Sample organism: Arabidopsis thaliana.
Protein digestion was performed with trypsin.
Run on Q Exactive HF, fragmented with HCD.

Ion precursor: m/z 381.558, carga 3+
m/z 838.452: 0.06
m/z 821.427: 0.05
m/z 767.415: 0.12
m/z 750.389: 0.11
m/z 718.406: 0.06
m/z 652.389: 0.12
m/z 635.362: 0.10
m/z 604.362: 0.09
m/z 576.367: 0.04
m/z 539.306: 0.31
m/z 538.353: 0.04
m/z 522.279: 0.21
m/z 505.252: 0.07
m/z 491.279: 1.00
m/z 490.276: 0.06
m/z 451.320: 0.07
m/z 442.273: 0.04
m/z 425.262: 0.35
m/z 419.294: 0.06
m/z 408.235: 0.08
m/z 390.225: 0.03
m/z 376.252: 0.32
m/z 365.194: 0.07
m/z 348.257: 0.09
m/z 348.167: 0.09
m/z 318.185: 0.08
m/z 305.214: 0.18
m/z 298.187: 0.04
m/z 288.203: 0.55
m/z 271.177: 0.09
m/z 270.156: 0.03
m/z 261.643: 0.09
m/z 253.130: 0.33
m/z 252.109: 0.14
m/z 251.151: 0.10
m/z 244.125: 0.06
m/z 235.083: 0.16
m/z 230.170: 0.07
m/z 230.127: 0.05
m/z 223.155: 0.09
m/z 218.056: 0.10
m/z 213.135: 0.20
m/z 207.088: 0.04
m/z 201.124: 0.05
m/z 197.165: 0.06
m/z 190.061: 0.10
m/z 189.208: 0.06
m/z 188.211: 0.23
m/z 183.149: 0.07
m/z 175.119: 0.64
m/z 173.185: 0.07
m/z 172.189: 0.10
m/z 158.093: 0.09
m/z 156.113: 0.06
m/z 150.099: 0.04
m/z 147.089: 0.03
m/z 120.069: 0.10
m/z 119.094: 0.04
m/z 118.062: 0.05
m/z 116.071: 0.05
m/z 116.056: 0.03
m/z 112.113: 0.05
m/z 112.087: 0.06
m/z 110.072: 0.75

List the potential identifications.
1) [+304.2071]-ADLNHLR [0.99]

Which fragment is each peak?
Imm-H 110.07; Imm-R-17 112.09; y1-17 158.09; y1 175.12; y3(2+) 213.14; int HL-28 223.16; int HL 251.15; int NH 252.11; y4-17(2+) 261.64; y4(2+) 270.16; y2-17 271.18; y2 288.20; tag ion 305.21; y5-17(2+) 318.19; a1 348.26; int LNH 365.19; b1 376.25; y3-17 408.24; y3 425.26; b2 491.28; y4-17 522.28; y4 539.31; a3 576.37; b3 604.36; y5-17 635.36; y5 652.39; b4 718.41; y6-17 750.39; y6 767.42